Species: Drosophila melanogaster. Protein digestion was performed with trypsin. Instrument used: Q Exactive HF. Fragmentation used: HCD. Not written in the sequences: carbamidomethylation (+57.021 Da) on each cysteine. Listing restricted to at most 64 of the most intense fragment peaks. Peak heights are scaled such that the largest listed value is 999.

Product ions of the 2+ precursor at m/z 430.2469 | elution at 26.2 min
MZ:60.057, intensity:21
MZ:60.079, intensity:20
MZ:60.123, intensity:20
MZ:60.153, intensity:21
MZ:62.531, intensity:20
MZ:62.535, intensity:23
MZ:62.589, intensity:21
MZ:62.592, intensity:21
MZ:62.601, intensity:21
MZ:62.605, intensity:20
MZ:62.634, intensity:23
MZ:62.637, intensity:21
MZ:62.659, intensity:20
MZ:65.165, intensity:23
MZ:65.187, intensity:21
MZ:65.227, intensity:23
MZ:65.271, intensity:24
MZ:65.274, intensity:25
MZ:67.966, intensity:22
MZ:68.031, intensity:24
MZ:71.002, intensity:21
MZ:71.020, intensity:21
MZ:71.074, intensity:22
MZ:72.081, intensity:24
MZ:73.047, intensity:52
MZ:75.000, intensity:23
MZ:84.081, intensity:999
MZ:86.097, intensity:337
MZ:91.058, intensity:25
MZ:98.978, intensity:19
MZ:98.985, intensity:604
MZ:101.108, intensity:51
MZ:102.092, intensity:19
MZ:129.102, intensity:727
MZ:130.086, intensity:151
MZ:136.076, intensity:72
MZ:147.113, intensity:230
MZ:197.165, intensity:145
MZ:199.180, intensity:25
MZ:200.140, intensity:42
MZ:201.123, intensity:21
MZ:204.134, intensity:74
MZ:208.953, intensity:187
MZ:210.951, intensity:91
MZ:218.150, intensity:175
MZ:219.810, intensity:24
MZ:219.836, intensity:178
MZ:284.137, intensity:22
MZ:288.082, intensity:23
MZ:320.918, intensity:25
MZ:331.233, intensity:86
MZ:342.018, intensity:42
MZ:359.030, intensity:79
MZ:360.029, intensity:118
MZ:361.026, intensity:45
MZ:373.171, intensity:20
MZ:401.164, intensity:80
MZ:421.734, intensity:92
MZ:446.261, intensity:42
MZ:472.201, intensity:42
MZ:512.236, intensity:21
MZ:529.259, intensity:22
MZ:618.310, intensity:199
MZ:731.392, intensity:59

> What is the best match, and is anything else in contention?
KIGDDIAK, probability 99%

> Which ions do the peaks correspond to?
147.113 [y1]; 218.150 [y2]; 331.233 [y3]; 446.261 [y4]; 618.310 [y6]; 731.392 [y7]; 529.259 [b5]; 129.102 [y1-H2O]; 130.086 [y1-NH3]; 200.140 [y2-H2O]; 201.123 [y2-NH3]; 512.236 [b5-NH3]; 101.108 [a1]; 421.734 [precursor-NH3++]; 288.082 [internal-GDD]; 401.164 [internal-IGDD]; 84.081 [immonium K-NH3]; 86.097 [immonium L/I]

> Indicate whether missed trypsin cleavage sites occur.
1 found, after K1.